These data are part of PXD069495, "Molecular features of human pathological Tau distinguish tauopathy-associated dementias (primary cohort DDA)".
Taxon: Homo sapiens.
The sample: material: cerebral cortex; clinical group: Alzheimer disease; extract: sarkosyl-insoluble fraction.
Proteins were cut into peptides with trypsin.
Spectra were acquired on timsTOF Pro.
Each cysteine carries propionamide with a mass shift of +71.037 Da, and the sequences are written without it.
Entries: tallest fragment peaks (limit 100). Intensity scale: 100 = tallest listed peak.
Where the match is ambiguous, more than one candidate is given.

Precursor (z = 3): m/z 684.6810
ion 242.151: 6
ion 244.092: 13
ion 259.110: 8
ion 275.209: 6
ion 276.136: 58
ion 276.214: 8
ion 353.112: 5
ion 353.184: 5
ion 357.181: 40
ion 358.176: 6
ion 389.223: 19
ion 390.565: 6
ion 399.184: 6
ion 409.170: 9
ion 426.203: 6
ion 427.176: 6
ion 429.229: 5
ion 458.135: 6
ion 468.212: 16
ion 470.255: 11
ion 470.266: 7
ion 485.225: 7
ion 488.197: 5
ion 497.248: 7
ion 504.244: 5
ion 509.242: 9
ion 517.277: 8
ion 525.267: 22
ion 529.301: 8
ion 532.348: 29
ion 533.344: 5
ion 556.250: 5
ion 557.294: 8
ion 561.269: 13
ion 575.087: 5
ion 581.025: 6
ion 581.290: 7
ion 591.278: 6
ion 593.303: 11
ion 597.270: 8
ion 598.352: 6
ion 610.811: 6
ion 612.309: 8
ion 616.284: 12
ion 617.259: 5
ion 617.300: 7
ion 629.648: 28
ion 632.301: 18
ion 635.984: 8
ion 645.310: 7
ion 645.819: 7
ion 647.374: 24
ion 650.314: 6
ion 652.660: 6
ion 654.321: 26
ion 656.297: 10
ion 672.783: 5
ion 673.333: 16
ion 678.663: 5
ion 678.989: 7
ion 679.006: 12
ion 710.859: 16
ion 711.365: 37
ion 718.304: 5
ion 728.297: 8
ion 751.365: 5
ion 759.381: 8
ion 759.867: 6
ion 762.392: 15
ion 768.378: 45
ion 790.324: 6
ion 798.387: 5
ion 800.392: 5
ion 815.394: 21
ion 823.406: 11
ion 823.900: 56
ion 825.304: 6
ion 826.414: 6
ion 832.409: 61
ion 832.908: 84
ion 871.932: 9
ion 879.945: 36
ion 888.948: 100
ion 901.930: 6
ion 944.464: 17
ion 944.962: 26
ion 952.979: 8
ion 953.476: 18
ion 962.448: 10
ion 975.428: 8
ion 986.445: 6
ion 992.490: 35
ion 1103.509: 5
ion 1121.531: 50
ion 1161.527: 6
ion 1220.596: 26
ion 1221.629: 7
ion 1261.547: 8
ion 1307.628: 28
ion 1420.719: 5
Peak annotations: y2 +KK 275.209; y4 +KE 532.348; y5 +N[Deamidated] 647.374; y6 +D 762.392; y8 +TE 992.490; y9 +E 1121.531; y9^2 561.269; y10 +V 1220.596; y10^2 610.811; y11 +S 1307.628; y11^2 654.321; y12 +I 1420.719; y12^2 710.859; y13^2 +D 768.378; y15^2 +IQ 888.948; y16^2 +Q 952.979; b2 +FQ 276.136; b3 +I 389.223; b4 +Q 517.277; b5 +D 632.301; b7 +IS 832.409; b16^2 953.476; y9-H2O 1103.509; y11-H2O^2 645.310; y11-NH3^2 645.819; y13-H2O^2 759.381; y13-NH3^2 759.867; y14-H2O^2 823.406; y14-NH3^2 823.900; y15-H2O^2 879.945; b2-NH3 259.110; b7-NH3 815.394; b16-H2O^2 944.464; b16-NH3^2 944.962; p-H2O^3 678.663; p-NH3^3 679.006; internal QI 242.151; internal QD 244.092; internal EDN[Deamidated]K 488.197
Assignment: FQIQDISVETEDN[Deamidated]KEKK
ID confidence: 0.99
Close rivals: none close
Elemental formula: C88H142N22O34 | Monoisotopic mass: 2051.0059 Da | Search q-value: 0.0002 | Neutral mass: 2051.021 Da | Residues whose order the peaks leave open: T10-E11, K14-E15